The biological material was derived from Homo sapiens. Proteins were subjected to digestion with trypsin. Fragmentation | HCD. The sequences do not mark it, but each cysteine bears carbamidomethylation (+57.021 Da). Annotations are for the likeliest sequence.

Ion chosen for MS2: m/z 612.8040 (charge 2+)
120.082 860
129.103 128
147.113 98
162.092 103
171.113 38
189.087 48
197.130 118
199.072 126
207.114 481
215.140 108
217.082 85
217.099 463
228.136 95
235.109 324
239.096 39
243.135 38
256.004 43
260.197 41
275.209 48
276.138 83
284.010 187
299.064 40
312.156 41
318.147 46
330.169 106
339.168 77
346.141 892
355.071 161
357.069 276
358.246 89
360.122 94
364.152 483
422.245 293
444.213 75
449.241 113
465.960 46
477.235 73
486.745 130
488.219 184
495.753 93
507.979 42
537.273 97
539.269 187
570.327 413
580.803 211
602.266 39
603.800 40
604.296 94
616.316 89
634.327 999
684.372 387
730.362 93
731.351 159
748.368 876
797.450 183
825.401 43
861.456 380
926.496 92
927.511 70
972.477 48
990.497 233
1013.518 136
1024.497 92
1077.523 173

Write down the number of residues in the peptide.
Peptide length = 10 residues.

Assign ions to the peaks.
- y1, 147.113
- y2, 275.209
- y3, 422.245
- y4, 537.273
- y5, 634.327
- y6, 748.368
- y7, 861.456
- y8, 990.497
- y8^2, 495.753
- y9, 1077.523
- y9^2, 539.269
- b2, 235.109
- b3, 364.152
- b4, 477.235
- y1-H2O, 129.103
- y3-CH4SO, 358.246
- y5-CH4SO, 570.327
- y5-H2O, 616.316
- y6-CH4SO, 684.372
- y6-H2O, 730.362
- y7-CH4SO, 797.450
- y8-CH4SO, 926.496
- y8-H2O, 972.477
- y8-H2O^2, 486.745
- b2-H2O, 217.099
- b3-H2O, 346.141
- a2, 207.114
- a4, 449.241
- prec-CH4SO^2, 580.803
- prec-H2O^2, 603.800
- prec-NH3^2, 604.296
- internal-SE-CO, 189.087
- internal-SE-H2O, 199.072
- internal-EI-CO, 215.140
- internal-SE, 217.082
- internal-IN, 228.136
- internal-EI, 243.135
- internal-M(ox)K, 276.138
- internal-SEI-H2O, 312.156
- internal-SEI, 330.169
- internal-PDM(ox), 360.122
- internal-SEIN, 444.213
- internal-PDM(ox)K, 488.219
- imm(F), 120.082

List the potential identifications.
FSEINPDM(ox)KK
Confidence in the match: confident, 99%

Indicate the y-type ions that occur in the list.
y1, y2, y3, y4, y5, y6, y7, y8 and y9.

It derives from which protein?
Adhesion G protein-coupled receptor E5 (ADGRE5, P48960), residues 722 to 731.

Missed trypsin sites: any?
The count is 1, after K9.

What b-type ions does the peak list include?
b2, b3 and b4.